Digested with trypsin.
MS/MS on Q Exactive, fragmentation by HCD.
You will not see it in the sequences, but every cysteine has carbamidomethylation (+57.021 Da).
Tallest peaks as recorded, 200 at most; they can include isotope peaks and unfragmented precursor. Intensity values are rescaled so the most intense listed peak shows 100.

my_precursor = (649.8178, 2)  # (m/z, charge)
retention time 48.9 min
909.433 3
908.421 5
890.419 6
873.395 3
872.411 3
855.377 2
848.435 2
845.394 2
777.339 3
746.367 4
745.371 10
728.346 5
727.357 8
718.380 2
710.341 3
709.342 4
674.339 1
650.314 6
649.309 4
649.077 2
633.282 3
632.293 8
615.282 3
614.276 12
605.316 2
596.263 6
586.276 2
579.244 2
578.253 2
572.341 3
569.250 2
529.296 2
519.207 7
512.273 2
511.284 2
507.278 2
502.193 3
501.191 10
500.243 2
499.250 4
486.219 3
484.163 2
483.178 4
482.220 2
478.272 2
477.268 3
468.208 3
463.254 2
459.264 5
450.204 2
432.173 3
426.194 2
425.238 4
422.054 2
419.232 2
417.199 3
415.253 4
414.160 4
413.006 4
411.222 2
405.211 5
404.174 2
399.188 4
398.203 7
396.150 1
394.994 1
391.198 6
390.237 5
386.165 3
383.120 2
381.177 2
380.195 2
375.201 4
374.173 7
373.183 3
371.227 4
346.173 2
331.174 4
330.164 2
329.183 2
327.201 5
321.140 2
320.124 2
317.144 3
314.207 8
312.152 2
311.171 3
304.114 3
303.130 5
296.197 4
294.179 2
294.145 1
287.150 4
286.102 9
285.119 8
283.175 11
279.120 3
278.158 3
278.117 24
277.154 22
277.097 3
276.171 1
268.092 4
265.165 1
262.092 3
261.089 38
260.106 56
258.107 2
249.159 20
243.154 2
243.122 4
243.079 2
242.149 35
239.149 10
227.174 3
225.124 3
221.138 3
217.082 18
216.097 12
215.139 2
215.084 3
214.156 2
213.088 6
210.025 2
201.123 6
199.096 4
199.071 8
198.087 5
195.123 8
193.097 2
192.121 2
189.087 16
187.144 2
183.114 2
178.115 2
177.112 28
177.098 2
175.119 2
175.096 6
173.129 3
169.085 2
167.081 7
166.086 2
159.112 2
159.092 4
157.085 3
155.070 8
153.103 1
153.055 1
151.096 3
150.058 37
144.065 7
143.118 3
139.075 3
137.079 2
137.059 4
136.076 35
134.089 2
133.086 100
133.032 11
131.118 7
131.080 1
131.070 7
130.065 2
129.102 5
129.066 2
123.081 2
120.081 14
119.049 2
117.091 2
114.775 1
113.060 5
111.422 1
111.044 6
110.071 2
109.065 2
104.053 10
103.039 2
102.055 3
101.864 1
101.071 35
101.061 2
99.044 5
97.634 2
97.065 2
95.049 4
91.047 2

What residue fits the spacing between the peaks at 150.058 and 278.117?
Delta = 128.059; match: glutamine (Q) (residue mass 128.059).

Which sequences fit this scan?
DTSQSILYLQM (secure, 99%)

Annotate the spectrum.
260.106 → y2-H2O
261.089 → y2-NH3
150.058 → y1
136.076 → imm(Y)
101.071 → imm(Q)
278.117 → y2
217.082 → b2
189.087 → a2
614.276 → b6-H2O
104.053 → imm(M)
501.191 → b5-H2O
745.371 → b7
286.102 → b3-H2O
314.207 → internal-SIL
727.357 → b7-H2O
285.119 → internal-SQS-H2O
199.071 → b2-H2O
632.293 → b6
519.207 → b5
374.173 → y3-NH3
391.198 → y3
890.419 → b8-H2O
405.211 → internal-YLQ
303.130 → internal-SQS
390.237 → internal-ILY
728.346 → b7-NH3
414.160 → b4-H2O
296.197 → internal-SIL-H2O
615.282 → b6-H2O 13C
304.114 → b3
311.171 → internal-QSI-H2O
432.173 → b4
279.120 → y2 13C
477.268 → internal-SILY
317.144 → internal-TSQ
262.092 → y2-NH3 13C
502.193 → b5-H2O 13C
137.079 → imm(Y) 13C
329.183 → internal-QSI
478.272 → internal-SILY 13C

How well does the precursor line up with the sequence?
The theoretical value, m/z 649.8185, yields a relative error of -1.0 ppm.